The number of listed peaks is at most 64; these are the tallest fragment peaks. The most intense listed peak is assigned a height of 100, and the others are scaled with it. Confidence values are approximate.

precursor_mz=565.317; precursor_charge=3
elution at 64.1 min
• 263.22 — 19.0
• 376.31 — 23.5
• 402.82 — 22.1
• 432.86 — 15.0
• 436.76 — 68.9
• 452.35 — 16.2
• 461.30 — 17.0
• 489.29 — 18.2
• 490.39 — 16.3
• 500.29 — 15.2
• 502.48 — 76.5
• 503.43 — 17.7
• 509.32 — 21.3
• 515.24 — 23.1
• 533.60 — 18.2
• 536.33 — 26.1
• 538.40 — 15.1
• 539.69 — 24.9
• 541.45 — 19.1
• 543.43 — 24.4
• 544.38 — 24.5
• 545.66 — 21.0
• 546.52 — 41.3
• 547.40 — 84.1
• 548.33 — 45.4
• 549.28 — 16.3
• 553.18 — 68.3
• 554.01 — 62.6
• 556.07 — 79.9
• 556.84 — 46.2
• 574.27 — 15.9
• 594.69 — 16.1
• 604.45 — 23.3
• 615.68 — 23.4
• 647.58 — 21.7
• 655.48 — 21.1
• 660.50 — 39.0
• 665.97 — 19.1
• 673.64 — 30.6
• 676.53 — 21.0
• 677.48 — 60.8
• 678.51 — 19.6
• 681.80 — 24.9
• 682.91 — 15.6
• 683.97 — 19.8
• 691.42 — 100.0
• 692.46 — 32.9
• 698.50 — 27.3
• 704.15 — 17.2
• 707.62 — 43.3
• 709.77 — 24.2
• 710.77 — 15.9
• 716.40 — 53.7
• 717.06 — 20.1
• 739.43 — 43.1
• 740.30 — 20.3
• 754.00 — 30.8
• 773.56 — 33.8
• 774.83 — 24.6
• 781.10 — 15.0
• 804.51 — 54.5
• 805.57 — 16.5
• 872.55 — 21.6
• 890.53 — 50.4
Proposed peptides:
1) VYLIGGTSVLSTNIEK	high, 99%
Modifications: none | Molecular formula: C76H128N18O25 | Calculated monoisotopic mass: 1692.9298 Da | Cleavages seen: 7 of 15 | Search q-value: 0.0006 | Measured neutral mass: 1692.929 Da
Peaks accounted for: 604.45 = y(5) | 691.42 = y(6) | 804.51 = y(7) | 452.35 = y(8)^2+ | 716.40 = y(14)^2+ | 263.22 = b(2) | 376.31 = b(3) | 489.29 = b(4) | 890.53 = b(9) | 502.48 = b(10)^2+ | 546.52 = y(10)^2+ or b(5) | 692.46 = y(6) isotope | 805.57 = y(7) isotope

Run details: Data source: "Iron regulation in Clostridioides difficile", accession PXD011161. The sample material stems from Clostridioides difficile 050-P50-2011. Experimental condition: material: cells (cytoplasmic proteome); genotype: wild type; treatment: low iron; dose: 0.2 µM iron; time: exponential growth phase; medium: Clostridium difficile minimal medium (CDMM). The enzyme used for digestion was trypsin. MS instrument: LTQ Orbitrap Elite | fragmentation: CID. The fragment scans are low resolution (about ±0.5 m/z).